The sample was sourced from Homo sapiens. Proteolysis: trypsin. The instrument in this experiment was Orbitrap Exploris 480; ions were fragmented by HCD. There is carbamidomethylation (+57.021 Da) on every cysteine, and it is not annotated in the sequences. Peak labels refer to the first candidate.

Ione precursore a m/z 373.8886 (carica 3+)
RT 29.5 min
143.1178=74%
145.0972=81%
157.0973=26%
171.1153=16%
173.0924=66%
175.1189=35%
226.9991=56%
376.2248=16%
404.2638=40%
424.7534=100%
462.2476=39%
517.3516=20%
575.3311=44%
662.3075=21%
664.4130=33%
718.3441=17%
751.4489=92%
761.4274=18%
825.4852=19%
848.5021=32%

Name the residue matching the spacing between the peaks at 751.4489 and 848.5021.
Difference 97.0532, in line with proline (P) (residue mass 97.0528).

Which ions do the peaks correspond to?
y7^2+ = 424.7534, y6 = 751.4489, a2 = 145.0972, b2 = 173.0924, y3 = 404.2638, y1 = 175.1189, y5 = 664.4130, y7 = 848.5021, y4 = 517.3516, y6^2+ = 376.2248

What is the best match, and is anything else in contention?
TAVPSFLTKR
Confidence: confident